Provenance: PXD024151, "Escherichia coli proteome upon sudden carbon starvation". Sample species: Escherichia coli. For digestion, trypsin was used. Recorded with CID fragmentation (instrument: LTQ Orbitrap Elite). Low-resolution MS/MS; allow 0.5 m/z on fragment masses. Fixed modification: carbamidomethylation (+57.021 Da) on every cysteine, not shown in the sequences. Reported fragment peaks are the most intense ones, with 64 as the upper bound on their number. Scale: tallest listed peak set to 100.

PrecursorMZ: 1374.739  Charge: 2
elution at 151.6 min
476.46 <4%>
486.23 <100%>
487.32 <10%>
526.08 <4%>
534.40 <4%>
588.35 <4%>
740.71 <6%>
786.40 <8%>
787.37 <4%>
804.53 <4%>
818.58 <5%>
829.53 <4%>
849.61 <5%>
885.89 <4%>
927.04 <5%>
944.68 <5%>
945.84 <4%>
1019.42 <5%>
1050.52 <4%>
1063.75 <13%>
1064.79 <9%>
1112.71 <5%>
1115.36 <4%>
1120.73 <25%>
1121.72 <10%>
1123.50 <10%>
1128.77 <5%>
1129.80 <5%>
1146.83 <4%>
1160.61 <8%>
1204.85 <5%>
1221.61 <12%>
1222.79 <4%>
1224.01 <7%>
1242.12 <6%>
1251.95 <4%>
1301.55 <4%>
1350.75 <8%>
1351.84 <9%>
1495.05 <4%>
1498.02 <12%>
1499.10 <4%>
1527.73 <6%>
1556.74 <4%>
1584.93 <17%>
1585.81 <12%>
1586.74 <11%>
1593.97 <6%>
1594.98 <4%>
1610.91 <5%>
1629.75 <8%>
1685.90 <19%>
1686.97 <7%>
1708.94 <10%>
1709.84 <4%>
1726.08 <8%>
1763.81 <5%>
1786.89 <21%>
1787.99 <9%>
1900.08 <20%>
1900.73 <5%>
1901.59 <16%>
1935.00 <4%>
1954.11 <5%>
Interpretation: YFNLPTILTTSFETGPNGPLVPELK (strong, 90%)
Formula: C129H198N28O38; Calculated mass: 2747.4422 Da; Bond coverage: 9 of 24; Protein: Probable hydrolase YcaC (ycaC, P21367); Species: Escherichia coli; Precursor neutral mass: 2747.463 Da; Residues the ladder does not order: Y1-I7, G15-G18, P19-V21, P22-K25
Explained peaks:
mz,ion
486.23,y4
487.32,y4 13C
849.61,b7
944.68,b8-H2O
945.84,b8-H2O 13C
1063.75,y10 or b9
1120.73,y11
1121.72,y11 13C
1146.83,b10-H2O
1204.85,y12-NH3
1221.61,y12
1222.79,y12 13C
1251.95,b11
1350.75,y13
1498.02,y14
1499.10,y14 13C
1527.73,b13
1584.93,y15
1585.81,y15 13C
1610.91,b14-H2O
1685.90,y16 or b15
1786.89,y17
1787.99,y17 13C
1900.08,y18
1954.11,b18